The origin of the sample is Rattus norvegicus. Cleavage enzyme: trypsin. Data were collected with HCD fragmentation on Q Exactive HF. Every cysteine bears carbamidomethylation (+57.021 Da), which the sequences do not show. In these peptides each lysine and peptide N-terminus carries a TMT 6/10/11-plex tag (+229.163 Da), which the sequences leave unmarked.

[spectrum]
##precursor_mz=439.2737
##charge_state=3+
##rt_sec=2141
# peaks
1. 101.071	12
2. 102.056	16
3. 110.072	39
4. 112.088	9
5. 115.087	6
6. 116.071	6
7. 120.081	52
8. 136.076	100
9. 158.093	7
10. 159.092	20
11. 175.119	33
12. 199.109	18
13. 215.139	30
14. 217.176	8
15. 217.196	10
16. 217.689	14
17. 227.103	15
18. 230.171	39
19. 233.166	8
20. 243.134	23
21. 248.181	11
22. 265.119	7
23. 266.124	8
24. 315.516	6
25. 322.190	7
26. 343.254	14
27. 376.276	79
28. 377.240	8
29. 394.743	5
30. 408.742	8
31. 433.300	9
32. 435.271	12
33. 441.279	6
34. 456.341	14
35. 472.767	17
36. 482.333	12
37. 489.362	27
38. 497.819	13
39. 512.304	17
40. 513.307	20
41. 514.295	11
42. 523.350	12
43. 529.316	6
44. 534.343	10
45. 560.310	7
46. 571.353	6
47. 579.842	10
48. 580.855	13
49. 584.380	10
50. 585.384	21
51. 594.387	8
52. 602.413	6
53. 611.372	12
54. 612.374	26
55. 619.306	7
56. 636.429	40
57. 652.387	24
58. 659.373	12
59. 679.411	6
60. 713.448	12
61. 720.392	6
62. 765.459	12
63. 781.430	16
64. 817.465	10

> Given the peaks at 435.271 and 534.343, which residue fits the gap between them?
Observed difference: 99.072. Matching residue: valine (V). Residue mass: 99.068.

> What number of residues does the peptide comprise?
A total of 9 residues.

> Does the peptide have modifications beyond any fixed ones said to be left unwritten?
Modifications to report: none.

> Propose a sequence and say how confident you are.
* IRPGEVLFR	99%

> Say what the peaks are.
102.056 Imm-E, 112.088 Imm-R-NH3, 120.081 Imm-F, 158.093 y1-NH3, 175.119 y1, 230.171 intact tag, 322.190 y2, 343.254 b1, 435.271 y3, 441.279 b6 2+, 482.333 b2-NH3, 497.819 b7 2+, 534.343 y4, 571.353 b8 2+, 720.392 y6, 765.459 b5-NH3, 817.465 y7

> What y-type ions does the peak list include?
y1, y2, y3, y4, y6 and y7.

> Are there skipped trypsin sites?
None present.